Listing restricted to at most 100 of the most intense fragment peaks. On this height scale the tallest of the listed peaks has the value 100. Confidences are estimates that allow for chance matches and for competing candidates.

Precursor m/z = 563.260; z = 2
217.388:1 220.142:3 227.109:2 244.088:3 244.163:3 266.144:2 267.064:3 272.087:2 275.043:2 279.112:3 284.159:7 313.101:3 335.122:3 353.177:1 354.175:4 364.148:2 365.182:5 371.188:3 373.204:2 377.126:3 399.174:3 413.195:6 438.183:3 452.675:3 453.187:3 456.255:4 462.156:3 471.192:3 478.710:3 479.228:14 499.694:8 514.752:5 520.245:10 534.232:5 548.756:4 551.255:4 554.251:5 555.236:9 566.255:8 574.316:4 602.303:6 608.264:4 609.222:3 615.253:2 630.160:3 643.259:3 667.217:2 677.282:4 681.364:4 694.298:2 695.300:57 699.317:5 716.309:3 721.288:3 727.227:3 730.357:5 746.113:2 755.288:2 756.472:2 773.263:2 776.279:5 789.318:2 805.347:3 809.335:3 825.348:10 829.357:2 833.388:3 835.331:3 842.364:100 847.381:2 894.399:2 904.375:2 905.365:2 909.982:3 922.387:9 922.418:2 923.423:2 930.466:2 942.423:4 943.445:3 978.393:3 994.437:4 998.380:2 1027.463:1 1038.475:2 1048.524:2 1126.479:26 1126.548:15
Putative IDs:
1. SPVFSENMSK - 99%
Molecular formula: C48H76N12O17S
Intensity explained: 43%
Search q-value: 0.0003
Organism: Mus musculus
Observed mass: 1124.505 Da
Order taken from the database: P2-V3, M8-K10
Peak annotations: 266.144 (b3-H2O), 284.159 (b3), 364.148 (int FSE), 365.182 (y3), 479.228 (y4), 554.251 (precursor-H2O++), 608.264 (y5), 677.282 (y6-H2O), 695.300 (y6), 825.348 (y7-NH3), 842.364 (y7), 923.423 (y8-H2O), 1038.475 (y9)

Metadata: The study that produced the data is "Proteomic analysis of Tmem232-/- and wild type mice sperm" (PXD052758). Organism of origin: Mus musculus. The sample: material: sperm from caudal epididymis; time: 8 weeks old; multiplexed genotypes: Tmem232 knockout and wild type. For digestion, trypsin was used. Recorded on timsTOF Pro. The software merged each recognised isotope cluster into one peak at charge 1.